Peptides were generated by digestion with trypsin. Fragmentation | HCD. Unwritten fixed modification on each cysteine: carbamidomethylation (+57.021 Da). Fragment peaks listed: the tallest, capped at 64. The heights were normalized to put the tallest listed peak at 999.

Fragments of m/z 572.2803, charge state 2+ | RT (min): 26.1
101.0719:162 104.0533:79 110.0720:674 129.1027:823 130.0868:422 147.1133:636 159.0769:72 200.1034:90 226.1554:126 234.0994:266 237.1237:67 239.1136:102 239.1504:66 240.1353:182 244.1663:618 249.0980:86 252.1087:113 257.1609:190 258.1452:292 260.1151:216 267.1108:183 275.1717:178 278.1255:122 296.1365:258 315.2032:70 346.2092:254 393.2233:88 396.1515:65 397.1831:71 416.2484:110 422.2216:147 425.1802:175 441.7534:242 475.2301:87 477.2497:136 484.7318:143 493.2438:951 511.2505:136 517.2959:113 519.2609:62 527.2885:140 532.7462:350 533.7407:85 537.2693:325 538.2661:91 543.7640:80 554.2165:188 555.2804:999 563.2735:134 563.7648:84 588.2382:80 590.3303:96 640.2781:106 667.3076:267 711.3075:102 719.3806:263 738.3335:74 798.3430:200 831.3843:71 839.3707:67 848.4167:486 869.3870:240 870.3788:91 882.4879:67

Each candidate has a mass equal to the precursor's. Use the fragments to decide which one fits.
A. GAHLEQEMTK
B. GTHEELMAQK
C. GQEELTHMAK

B.

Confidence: very strong
Annotated peaks:
* 493.2438 = y8^2+
* 129.1027 = y1-18
* 110.0720 = imm(H)
* 147.1133 = y1
* 848.4167 = y7
* 130.0868 = y1-17
* 258.1452 = y2-17
* 667.3076 = b6
* 719.3806 = y6
* 296.1365 = b3
* 346.2092 = y3
* 869.3870 = b8
* 798.3430 = b7
* 257.1609 = y2-18
* 554.2165 = b5
* 267.1108 = HE internal
* 275.1717 = y2
* 425.1802 = b4
* 101.0719 = imm(Q)
* 484.7318 = y8-17^2+
* 477.2497 = y4
* 563.2735 = prec-18^2+
* 278.1255 = b3-18
* 239.1136 = TH internal
* 590.3303 = y5
* 200.1034 = AQ internal
* 249.0980 = HE-18 internal
* 563.7648 = prec-17^2+
* 543.7640 = y9^2+
* 104.0533 = imm(M)
* 159.0769 = b2
* 831.3843 = y7-17
* 397.1831 = a4
* 396.1515 = HEE internal